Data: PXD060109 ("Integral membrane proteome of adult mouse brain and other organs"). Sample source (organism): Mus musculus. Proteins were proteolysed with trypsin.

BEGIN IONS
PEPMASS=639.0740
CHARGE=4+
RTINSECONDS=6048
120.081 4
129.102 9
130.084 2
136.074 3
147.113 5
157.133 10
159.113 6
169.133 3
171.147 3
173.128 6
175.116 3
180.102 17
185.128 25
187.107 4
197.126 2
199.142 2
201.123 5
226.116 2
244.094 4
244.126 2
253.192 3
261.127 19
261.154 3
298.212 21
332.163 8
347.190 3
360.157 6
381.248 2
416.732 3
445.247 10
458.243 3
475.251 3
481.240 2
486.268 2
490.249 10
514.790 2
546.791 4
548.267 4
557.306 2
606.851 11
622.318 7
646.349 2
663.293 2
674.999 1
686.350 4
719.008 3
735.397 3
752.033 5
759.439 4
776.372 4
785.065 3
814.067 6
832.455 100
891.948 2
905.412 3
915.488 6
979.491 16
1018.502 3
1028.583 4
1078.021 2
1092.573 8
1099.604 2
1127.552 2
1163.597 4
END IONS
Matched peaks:
- y1 +K, 147.113
- y2 +N, 261.154
- y5 +GTE, 548.267
- y6 +D, 663.293
- y7 +L, 776.372
- y8 +E, 905.412
- y9 +I, 1018.502
- y15++, 891.948
- y18++ +DQE, 1078.021
- y18+++, 719.008
- y19++ +V, 1127.552
- y19+++, 752.033
- y20+++ +V, 785.065
- y21+++ +S, 814.067
- b2 +LS, 201.123
- y1-H2O, 129.102
- y1-NH3, 130.084
- y2-NH3, 244.126
- b4-H2O, 381.248
- b12-NH3++, 686.350
- a2, 173.128
- imm(F), 120.081
Candidates, best first:
1. LSVVDQEKVDKFM(+15.99)IELDGTENK (prob. 0.99)
Modified residues: oxidation on M13; Mass error: -0.4 ppm; Bonds covered: 12 of 21; Protein: Beta-enolase (Eno3, P21550); Protein positions: 82-103; Species: Mus musculus; Observed mass: 2552.267 Da; Residues the ladder does not order: D5-E7, K8-M13, G18-E20
Probable second peptide in the scan: IALM(+15.99)PLFQAEK, charge 2, m/z 638.85; its peaks: b2 185.128, b3 298.212, y3 347.190, b4 445.247, y4 475.251, y5 622.318, y6 735.397, y7 832.455, y8 979.491, y9 1092.573